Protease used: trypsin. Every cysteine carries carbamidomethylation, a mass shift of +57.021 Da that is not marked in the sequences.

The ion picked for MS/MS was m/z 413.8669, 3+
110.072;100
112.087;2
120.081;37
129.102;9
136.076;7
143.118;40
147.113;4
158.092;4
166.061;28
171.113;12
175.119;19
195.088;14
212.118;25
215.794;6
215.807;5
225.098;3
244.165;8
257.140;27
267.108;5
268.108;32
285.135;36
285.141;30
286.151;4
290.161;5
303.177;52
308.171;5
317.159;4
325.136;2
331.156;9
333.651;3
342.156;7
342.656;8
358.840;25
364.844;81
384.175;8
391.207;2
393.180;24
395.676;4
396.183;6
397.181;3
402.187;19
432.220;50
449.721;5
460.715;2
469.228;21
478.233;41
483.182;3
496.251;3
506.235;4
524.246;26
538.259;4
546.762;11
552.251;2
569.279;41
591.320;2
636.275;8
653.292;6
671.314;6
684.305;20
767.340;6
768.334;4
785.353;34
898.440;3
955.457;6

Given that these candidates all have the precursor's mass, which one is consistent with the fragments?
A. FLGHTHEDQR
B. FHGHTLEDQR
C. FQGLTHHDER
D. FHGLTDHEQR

FHGLTDHEQR (D). b and y ions matched in the spectrum: 7 for A, 9 for B, 2 for C and 17 for D.

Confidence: 99%
Assigned peaks: y(1) +R (175.12), y(2) +Q (303.18), y(3) +E (432.22), y(4) +H (569.28), y(4)^2 (285.14), y(5) +D (684.31), y(5)^2 (342.66), y(6) +T (785.35), y(6)^2 (393.18), y(7) +L (898.44), y(7)^2 (449.72), y(8) +G (955.46), y(8)^2 (478.23), y(9)^2 +H (546.76), y(9)^3 (364.84), b(2) +FH (285.14), b(3) +G (342.16), b(6) +LTD (671.31), y(1)-NH3 (158.09), y(2)-NH3 (286.15), y(4)-NH3 (552.25), y(5)-H2O^2 (333.65), y(6)-H2O (767.34), y(6)-NH3 (768.33), y(6)-H2O^2 (384.18), y(8)-H2O^2 (469.23), a(2) (257.14), internal-GL-CO (143.12), internal-GL (171.11), internal-HG (195.09), internal-HE (267.11), internal-HGL (308.17), internal-TDHE (483.18), immonium H (110.07), immonium R-NH3 (112.09), immonium F (120.08)